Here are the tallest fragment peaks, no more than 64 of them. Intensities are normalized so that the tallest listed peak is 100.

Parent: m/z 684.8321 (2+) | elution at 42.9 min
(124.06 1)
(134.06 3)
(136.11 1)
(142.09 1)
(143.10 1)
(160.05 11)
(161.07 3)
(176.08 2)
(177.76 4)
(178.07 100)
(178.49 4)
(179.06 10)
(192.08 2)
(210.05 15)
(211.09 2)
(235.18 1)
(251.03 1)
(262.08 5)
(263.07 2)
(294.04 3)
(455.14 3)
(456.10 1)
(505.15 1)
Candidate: YVC[Carbamidomethyl]SQQDILSR, probability 30%; else another sequence or form, probability 70%
Neutral mass: 1367.650 Da
Peak annotations: y2+ +SR (262.08)

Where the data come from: Peptides were produced with trypsin as the protease. Tandem mass spectra were obtained by HCD. MS2 resolution: low (0.5 m/z tolerance).